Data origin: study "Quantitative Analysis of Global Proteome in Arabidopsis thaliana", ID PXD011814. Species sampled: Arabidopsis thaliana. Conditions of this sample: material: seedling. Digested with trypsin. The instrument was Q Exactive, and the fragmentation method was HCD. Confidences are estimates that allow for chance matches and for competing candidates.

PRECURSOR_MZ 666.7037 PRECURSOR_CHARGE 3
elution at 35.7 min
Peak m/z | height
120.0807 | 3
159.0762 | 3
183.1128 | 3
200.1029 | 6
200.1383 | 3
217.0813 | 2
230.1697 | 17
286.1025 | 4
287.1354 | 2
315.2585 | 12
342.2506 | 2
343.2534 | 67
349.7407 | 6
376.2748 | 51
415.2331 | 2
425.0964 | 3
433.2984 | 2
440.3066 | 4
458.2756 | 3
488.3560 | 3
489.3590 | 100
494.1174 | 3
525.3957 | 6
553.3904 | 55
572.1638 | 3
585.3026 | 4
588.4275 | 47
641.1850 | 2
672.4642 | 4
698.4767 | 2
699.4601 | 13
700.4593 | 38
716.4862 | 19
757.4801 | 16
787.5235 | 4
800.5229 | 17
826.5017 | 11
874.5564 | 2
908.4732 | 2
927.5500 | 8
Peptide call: (tmt)-LPLFGC(triox)TDSAQVLK(tmt)
Est. probability: 0.90
Also possible: none in contention
Formula: C83[13C]8H150N18[15N]2O27S
Monoisotopic mass: 1997.0909 Da
Precursor mass error: -0.8 ppm
Matched intensity: 86%
Residues whose order the peaks leave open: T7-D8
Ions assigned: {"120.0807": "imm(F)", "159.0762": "internal-SA", "200.1029": "internal-AQ", "217.0813": "internal-TD", "230.1697": "whole tag", "287.1354": "internal-SAQ", "315.2585": "a1", "343.2534": "b1", "376.2748": "y1", "415.2331": "internal-PLFG", "425.0964": "internal-GC(triox)TD", "440.3066": "b2", "489.3590": "y2", "525.3957": "a3", "553.3904": "b3", "588.4275": "y3", "672.4642": "a4", "698.4767": "y4-H2O", "699.4601": "y4-NH3", "700.4593": "b4", "716.4862": "y4", "757.4801": "b5", "787.5235": "y5", "874.5564": "y6", "908.4732": "b6"}